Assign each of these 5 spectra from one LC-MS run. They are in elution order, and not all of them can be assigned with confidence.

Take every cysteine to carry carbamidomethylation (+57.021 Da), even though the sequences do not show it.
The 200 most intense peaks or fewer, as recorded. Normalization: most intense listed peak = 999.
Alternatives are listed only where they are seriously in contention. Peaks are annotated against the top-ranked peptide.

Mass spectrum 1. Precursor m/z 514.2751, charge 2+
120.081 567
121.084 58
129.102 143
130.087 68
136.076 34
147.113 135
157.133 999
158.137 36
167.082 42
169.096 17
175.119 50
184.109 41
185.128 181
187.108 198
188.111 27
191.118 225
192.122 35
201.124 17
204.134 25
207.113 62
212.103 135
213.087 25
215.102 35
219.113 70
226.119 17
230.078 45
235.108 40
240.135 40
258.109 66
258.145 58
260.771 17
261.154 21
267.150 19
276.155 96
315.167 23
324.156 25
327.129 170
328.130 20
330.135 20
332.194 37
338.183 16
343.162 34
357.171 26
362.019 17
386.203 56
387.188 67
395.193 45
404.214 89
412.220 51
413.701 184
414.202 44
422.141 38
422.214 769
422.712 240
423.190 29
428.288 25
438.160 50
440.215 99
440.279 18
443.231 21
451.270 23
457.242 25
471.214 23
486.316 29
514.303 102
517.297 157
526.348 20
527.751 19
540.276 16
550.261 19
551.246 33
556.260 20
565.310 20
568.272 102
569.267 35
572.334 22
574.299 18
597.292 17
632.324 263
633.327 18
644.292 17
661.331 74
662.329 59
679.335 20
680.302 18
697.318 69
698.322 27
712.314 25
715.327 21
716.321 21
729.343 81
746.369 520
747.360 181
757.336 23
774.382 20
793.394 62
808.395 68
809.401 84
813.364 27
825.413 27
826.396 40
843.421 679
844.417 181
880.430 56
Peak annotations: 147.113 = y1, 276.155 = y2, 404.214 = y3, 517.297 = y4, 632.324 = y5, 746.369 = y6, 843.421 = y7, 422.214 = y7^2+, 185.128 = b2, 129.102 = y1-H2O, 130.087 = y1-NH3, 258.145 = y2-H2O, 386.203 = y3-H2O, 387.188 = y3-NH3, 729.343 = y6-NH3, 825.413 = y7-H2O, 826.396 = y7-NH3, 413.701 = y7-NH3^2+, 157.133 = a2, 184.109 = internal PN-CO, 212.103 = internal PN, 230.078 = internal ND, 258.109 = internal QE, 327.129 = internal PND, 343.162 = internal NDL, 440.215 = internal IPND, 568.272 = internal PNDLQ, 697.318 = internal PNDLQE, 158.137 = a2 iso1, 328.130 = internal PND iso1, 414.202 = y7-NH3^2+ iso1, 422.712 = y7^2+ iso1, 633.327 = y5 iso1, 698.322 = internal PNDLQE iso1, 844.417 = y7 iso1
Shortlist:
1) AIPNDLQEK (99%)
Mods: none; Calculated mass: 1026.5346 Da; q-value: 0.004; Precursor neutral mass: 1026.536 Da; Specificity: one end was not made by the enzyme

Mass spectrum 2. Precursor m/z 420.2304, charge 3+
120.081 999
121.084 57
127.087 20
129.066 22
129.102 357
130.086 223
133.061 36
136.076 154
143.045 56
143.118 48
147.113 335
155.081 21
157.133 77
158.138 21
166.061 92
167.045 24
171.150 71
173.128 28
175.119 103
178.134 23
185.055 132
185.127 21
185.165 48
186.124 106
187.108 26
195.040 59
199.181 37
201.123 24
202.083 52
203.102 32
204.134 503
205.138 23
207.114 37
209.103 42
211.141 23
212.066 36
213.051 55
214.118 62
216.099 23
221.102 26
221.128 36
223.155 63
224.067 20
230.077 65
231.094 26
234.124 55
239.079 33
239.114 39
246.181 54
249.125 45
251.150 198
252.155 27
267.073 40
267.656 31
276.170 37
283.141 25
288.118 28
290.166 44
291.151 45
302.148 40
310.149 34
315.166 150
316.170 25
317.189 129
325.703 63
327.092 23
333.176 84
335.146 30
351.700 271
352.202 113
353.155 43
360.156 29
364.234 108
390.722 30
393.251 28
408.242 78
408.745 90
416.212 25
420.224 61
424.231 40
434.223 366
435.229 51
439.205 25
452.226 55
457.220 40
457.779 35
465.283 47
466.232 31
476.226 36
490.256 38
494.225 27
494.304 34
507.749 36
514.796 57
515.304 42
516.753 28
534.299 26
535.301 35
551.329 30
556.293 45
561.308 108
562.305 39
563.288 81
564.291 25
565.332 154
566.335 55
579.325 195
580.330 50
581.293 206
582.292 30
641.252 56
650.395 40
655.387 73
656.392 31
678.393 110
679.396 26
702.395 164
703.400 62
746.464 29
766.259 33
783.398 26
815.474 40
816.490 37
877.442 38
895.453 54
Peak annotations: 147.113 = y1, 246.181 = y2, 393.251 = y3, 494.304 = y4, 565.332 = y5, 702.395 = y6, 351.700 = y6^2+, 815.474 = y7, 408.242 = y7^2+, 457.779 = y8^2+, 514.796 = y10^2+, 230.077 = b2, 129.102 = y1-H2O, 130.086 = y1-NH3, 212.066 = b2-H2O, 213.051 = b2-NH3, 327.092 = b4-NH3, 202.083 = a2, 214.118 = internal GGV, 310.149 = internal HAT, 457.220 = internal HATF, 120.081 = imm. F, 121.084 = imm. F iso1, 352.202 = y6^2+ iso1, 408.745 = y7^2+ iso1, 566.335 = y5 iso1, 703.400 = y6 iso1
Shortlist:
1) DNGGVIHATFVK at M+1 (90%)
Mods: none; Calculated mass: 1256.6513 Da; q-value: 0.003; Precursor neutral mass: 1257.669 Da (M+1 peak)

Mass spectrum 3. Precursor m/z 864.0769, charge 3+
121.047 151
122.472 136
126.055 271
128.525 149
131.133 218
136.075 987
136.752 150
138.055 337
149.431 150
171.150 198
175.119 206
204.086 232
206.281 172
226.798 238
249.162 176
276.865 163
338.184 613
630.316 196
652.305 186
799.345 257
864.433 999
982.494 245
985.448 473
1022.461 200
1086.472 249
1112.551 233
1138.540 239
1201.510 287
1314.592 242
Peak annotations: 175.119 = y1, 338.184 = y2, 652.305 = y5, 799.345 = y6, 985.448 = y8, 1086.472 = y9, 1201.510 = y10, 1314.592 = y11, 630.316 = b7, 1112.551 = b13, 136.075 = imm. Y
Shortlist:
1) VGSISDAPTGGGIYLDTSVM[Oxidation]QADYR at M+1 (90%)
Mods: oxidation on M20; Calculated mass: 2588.2064 Da; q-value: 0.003; Precursor neutral mass: 2589.209 Da (M+1 peak)

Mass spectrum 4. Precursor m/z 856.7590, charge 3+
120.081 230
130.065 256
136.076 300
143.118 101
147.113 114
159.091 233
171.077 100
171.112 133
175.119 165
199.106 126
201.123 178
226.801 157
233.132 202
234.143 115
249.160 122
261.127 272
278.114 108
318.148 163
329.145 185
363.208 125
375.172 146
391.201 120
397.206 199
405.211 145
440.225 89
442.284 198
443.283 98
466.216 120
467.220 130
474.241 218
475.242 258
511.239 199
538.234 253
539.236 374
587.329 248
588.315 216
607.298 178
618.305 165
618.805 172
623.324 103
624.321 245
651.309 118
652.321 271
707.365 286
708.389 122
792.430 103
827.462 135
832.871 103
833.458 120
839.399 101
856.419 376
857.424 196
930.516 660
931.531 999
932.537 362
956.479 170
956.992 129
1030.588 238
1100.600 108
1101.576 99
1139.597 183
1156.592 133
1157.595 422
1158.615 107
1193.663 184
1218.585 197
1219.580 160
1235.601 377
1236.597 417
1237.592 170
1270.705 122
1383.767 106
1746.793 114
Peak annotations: 147.113 = y1, 234.143 = y2, 397.206 = y3, 199.106 = y3^2+, 707.365 = y6, 1235.601 = y11, 618.305 = y11^2+, 405.211 = b3, 1218.585 = b11, 249.160 = a2, 136.076 = imm. Y, 159.091 = imm. W, 618.805 = y11^2+ iso1, 1219.580 = b11 iso1, 1236.597 = y11 iso1, 1237.592 = y11 iso2
Shortlist:
1) IYQVGDLDAWGIPTESNPNVYSK at M+2 (75%)
2) anything else (25%)
Precursor neutral mass: 2567.255 Da (M+2 peak)

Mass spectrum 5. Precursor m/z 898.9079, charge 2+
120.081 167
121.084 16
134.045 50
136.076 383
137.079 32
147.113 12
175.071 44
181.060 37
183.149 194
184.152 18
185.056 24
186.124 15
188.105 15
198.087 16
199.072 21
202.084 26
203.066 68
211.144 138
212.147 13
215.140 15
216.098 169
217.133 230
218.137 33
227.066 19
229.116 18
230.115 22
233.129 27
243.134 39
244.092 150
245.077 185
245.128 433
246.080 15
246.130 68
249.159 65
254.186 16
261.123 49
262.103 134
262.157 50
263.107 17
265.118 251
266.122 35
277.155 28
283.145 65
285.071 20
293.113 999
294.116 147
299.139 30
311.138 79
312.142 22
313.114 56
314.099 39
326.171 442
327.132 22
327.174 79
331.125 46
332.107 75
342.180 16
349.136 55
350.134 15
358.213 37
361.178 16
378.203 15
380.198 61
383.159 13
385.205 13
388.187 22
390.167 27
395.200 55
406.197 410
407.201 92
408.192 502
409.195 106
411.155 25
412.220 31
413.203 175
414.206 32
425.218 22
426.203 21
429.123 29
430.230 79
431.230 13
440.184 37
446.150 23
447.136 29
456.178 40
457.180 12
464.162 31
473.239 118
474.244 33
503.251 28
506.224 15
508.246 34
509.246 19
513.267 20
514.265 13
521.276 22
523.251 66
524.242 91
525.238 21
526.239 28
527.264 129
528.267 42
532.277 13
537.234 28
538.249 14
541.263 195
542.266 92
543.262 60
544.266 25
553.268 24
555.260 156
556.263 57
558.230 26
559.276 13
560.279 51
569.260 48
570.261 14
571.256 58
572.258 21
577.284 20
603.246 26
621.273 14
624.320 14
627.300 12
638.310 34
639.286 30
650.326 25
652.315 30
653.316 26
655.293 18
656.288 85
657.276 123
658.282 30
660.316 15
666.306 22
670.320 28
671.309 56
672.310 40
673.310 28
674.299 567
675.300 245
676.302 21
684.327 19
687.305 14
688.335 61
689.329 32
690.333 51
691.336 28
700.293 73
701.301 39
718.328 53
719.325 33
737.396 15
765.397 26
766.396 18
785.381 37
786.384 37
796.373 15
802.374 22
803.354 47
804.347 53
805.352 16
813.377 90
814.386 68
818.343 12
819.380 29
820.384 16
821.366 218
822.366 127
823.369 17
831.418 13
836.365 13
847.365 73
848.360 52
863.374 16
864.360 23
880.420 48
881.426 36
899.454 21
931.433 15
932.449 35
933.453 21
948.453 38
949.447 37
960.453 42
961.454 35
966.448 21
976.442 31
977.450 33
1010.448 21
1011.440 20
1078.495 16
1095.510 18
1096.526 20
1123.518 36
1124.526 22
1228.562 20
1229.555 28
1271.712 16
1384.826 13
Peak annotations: 134.045 = y1, 262.103 = y2, 349.136 = y3, 464.162 = y4, 674.299 = y6, 821.366 = y7, 1228.562 = y10, 293.113 = b2, 406.197 = b3, 569.260 = b4, 813.377 = b6, 976.442 = b7, 1123.518 = b8, 244.092 = y2-H2O, 245.077 = y2-NH3, 331.125 = y3-H2O, 332.107 = y3-NH3, 446.150 = y4-H2O, 447.136 = y4-NH3, 656.288 = y6-H2O, 657.276 = y6-NH3, 803.354 = y7-H2O, 804.347 = y7-NH3, 388.187 = b3-H2O, 265.118 = a2, 378.203 = a3, 541.263 = a4, 785.381 = a6, 948.453 = a7, 1095.510 = a8, 175.071 = internal DS-CO, 183.149 = internal PL-CO, 185.056 = internal DS-H2O, 188.105 = internal SQ-CO, 198.087 = internal SQ-H2O, 203.066 = internal DS, 211.144 = internal PL, 215.140 = internal EL-CO, 216.098 = internal SQ, 217.133 = internal PF-CO, 229.116 = internal LD, 233.129 = internal YP-CO, 243.134 = internal EL, 245.128 = internal PF, 249.159 = internal LY-CO, 261.123 = internal YP, 277.155 = internal LY, 283.145 = internal FY-CO, 311.138 = internal FY, 326.171 = internal PLD, 358.213 = internal FPL, 408.192 = internal YPF, 413.203 = internal PLDS, 473.239 = internal FPLD, 503.251 = internal ELYP, 521.276 = internal LYPF, 555.260 = internal PFYF, 571.256 = internal YPFY, 652.315 = internal PFYFP, 765.397 = internal PFYFPL, 120.081 = imm. F, 136.076 = imm. Y, 121.084 = imm. F iso1, 137.079 = imm. Y iso1, 184.152 = internal PL-CO iso1, 212.147 = internal PL iso1, 218.137 = internal PF-CO iso1, 246.080 = y2-NH3 iso1, 246.130 = internal PF iso1, 263.107 = y2 iso1, 266.122 = a2 iso1, 294.116 = b2 iso1, 312.142 = internal FY iso1, 327.174 = internal PLD iso1, 407.201 = b3 iso1, 409.195 = internal YPF iso1, 414.206 = internal PLDS iso1, 474.244 = internal FPLD iso1, 542.266 = a4 iso1, 556.263 = internal PFYF iso1, 570.261 = b4 iso1, 572.258 = internal YPFY iso1, 653.316 = internal PFYFP iso1, 658.282 = y6-NH3 iso1, 675.300 = y6 iso1, 676.302 = y6 iso2, 766.396 = internal PFYFPL iso1, 786.384 = a6 iso1, 805.352 = y7-NH3 iso1, 814.386 = b6 iso1, 822.366 = y7 iso1, 823.369 = y7 iso2, 977.450 = b7 iso1, 1124.526 = b8 iso1, 1229.555 = y10 iso1
Shortlist:
1) YELYPFYFPLDSQD (99%)
Mods: none; Calculated mass: 1795.7981 Da; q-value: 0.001; Precursor neutral mass: 1795.801 Da; Specificity: one end was not made by the enzyme

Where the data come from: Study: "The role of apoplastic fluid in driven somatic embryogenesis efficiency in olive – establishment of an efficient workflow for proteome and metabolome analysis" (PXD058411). This one is from Olea europaea subsp. europaea. The study develops a workflow to analyse proteins and metabolites secreted by olive embryogenic cultures into their liquid conditioned medium, to explore factors affecting somatic embryogenesis competence. Secreted proteins were concentrated by lyophilization, precipitated, and identified by LC-MS/MS, while metabolites were profiled by NMR against fresh control medium. Recorded for this sample: strain: cultivar Galega vulgar, embryogenic line; material: conditioned culture medium (secretome). Digested with trypsin. The peptides were measured on Orbitrap Exploris 240.